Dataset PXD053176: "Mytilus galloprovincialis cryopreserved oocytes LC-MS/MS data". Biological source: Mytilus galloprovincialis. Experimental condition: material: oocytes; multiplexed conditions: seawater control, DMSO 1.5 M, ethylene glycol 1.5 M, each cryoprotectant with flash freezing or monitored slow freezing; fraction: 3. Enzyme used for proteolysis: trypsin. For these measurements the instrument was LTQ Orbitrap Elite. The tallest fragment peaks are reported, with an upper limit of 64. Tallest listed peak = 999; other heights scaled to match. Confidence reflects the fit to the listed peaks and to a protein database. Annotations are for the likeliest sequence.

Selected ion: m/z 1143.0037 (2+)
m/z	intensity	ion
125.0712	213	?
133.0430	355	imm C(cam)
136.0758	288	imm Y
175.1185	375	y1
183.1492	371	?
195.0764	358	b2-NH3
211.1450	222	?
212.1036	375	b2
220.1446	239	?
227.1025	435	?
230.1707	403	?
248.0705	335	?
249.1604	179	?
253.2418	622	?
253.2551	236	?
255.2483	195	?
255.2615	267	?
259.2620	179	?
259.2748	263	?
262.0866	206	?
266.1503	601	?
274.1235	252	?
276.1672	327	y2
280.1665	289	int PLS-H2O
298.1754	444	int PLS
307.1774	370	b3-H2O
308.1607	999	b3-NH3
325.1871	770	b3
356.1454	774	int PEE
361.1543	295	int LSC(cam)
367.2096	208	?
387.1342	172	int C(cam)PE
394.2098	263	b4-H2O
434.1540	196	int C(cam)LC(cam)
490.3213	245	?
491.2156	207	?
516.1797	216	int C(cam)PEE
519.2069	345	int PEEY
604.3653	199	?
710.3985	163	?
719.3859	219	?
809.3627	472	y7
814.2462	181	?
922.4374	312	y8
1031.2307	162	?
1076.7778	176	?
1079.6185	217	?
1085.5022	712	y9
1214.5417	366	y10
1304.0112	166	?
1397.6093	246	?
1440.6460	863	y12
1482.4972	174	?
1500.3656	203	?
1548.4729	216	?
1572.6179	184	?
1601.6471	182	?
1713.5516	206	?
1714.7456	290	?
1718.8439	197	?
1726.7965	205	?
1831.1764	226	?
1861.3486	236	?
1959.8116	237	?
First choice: NPLSC(cam)LC(cam)PEEYIGTTC(cam)NTR, probability 0.99
Theoretical neutral mass: 2283.9922 Da; Mass error: +0.3 ppm; Intensity explained: 49%; Cleavages seen: 9 of 18; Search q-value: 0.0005; From protein: Uncharacterized protein (MGAL_10B058600, A0A8B6F3H4); Residues: 1749-1767; Species: Mytilus galloprovincialis; Neutral mass: 2283.993 Da; Residues the ladder does not order: N1-P2, S4-C7, P8-E9, G13-N17